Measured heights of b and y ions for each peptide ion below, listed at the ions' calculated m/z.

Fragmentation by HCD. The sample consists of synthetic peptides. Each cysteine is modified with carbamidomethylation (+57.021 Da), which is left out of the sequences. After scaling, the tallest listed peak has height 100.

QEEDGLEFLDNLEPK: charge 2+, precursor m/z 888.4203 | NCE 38
* (147.11 19) y1
* (244.17 100) y2
* (258.11 15) b2
* (373.21 8) y3
* (387.15 5) b3
* (486.29 5) y4
* (559.20 2) b5
* (600.34 15) y5
* (715.36 19) y6
* (828.45 11) y7
* (975.51 13) y8
* (1104.56 11) y9
* (1217.64 2) y10
* (1274.66 5) y11

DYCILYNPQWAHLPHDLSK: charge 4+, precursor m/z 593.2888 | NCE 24
* (147.11 7) y1
* (234.14 2) y2
* (279.10 24) b2
* (347.23 3) y3
* (348.69 2) y6++
* (439.13 29) b3
* (476.92 33) y12+++
* (509.28 3) y9++
* (514.93 10) y13+++
* (552.21 14) b4
* (569.29 11) y14+++
* (602.32 19) y10++
* (606.98 21) y15+++
* (644.68 22) y16+++
* (665.30 12) b5
* (666.35 3) y11++
* (696.37 11) y6
* (698.02 41) y17+++
* (714.87 100) y12++
* (771.89 40) y13++
* (809.45 3) y7
* (828.36 5) b6
* (853.43 61) y14++
* (909.97 52) y15++
* (1017.55 2) y9

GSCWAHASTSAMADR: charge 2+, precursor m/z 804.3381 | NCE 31
* (175.12 33) y1
* (290.15 4) y2
* (305.09 27) b3
* (361.18 6) y3
* (491.17 6) b4
* (492.22 6) y4
* (523.74 47) y10++
* (559.26 12) y11++
* (562.21 10) b5
* (563.26 6) y5
* (650.29 12) y6
* (652.30 12) y12++
* (699.27 27) b6
* (732.31 14) y13++
* (751.34 14) y7
* (770.30 22) b7
* (775.83 4) y14++
* (838.37 71) y8
* (857.34 4) b8
* (909.41 100) y9
* (1046.47 80) y10
* (1117.51 43) y11
* (1247.49 2) b12
* (1303.58 8) y12
* (1433.56 4) b14

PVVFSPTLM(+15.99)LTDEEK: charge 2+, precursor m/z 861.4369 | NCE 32
* (147.11 6) y1
* (197.13 100) b2
* (276.16 3) y2
* (296.20 50) b3
* (405.20 3) y3
* (443.27 10) b4
* (520.22 5) y4
* (530.30 7) b5
* (596.79 10) y10++
* (621.27 10) y5
* (627.35 1) b6
* (640.31 4) y11++
* (734.36 10) y6
* (841.48 1) b8
* (881.39 7) y7
* (994.48 4) y8
* (1095.52 4) y9
* (1192.58 34) y10
* (1279.61 21) y11
* (1426.68 19) y12
* (1525.75 13) y13
* (1624.81 1) y14

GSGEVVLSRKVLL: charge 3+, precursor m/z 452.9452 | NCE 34
* (132.10 24) y1
* (145.06 61) b2
* (245.19 27) y2
* (358.24 3) y6++
* (414.79 32) y7++
* (464.32 46) y8++
* (513.86 48) y9++
* (578.38 12) y10++
* (606.89 35) y11++
* (628.45 6) y5
* (715.48 51) y6
* (828.57 100) y7
* (927.63 55) y8
* (1026.70 12) y9

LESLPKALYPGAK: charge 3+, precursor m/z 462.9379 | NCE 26
* (147.11 6) y1
* (186.62 4) y4++
* (218.15 2) y2
* (243.13 30) b2
* (275.17 2) y3
* (330.17 4) b3
* (372.22 26) y4
* (424.26 4) y8++
* (443.25 1) b4
* (472.78 100) y9++
* (529.32 8) y10++
* (535.29 12) y5
* (572.84 99) y11++
* (637.36 81) y12++
* (648.37 9) y6
* (719.41 23) y7
* (739.43 3) b7
* (847.50 5) y8
* (852.52 5) b8
* (944.56 22) y9

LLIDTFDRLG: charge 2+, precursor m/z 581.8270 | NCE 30
* (227.18 67) b2
* (340.26 2) b3
* (345.22 10) y3
* (354.69 2) y6++
* (455.29 4) b4
* (460.25 11) y4
* (607.32 17) y5
* (708.37 43) y6
* (823.39 83) y7
* (936.48 100) y8
* (974.53 2) b8
* (1049.56 10) y9

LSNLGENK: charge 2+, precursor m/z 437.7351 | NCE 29
* (147.11 19) y1
* (201.12 38) b2
* (261.16 36) y2
* (315.17 24) b3
* (390.20 6) y3
* (428.25 2) b4
* (447.22 68) y4
* (560.30 33) y5
* (674.35 72) y6
* (761.38 100) y7

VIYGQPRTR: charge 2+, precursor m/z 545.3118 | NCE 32
* (175.12 51) y1
* (213.16 72) b2
* (329.19 8) y5++
* (357.70 11) y6++
* (439.24 94) y7++
* (495.78 66) y8++
* (529.32 35) y4
* (561.30 10) b5
* (657.38 7) y5
* (714.40 42) y6
* (877.46 100) y7
* (915.50 11) b8

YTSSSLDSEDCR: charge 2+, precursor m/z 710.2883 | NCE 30
* (175.12 3) y1
* (265.12 37) b2
* (335.15 39) y2
* (352.15 2) b3
* (450.18 9) y3
* (491.20 3) y8++
* (526.21 2) b5
* (534.72 2) y9++
* (578.23 1) y10++
* (579.22 6) y4
* (628.76 2) y11++
* (666.25 41) y5
* (754.33 1) b7
* (781.28 70) y6
* (894.36 37) y7
* (981.39 44) y8
* (1068.43 35) y9
* (1155.46 100) y10
* (1256.51 13) y11

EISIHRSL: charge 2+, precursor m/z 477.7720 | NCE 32
* (110.07 12) imm H
* (132.10 13) y1
* (219.13 6) y2
* (243.13 12) b2
* (256.65 21) y4++
* (313.19 4) y5++
* (330.17 3) b3
* (356.71 16) y6++
* (375.24 19) y3
* (412.22 12) b7++
* (413.25 4) y7++
* (512.29 64) y4
* (625.38 16) y5
* (712.41 100) y6
* (825.49 3) y7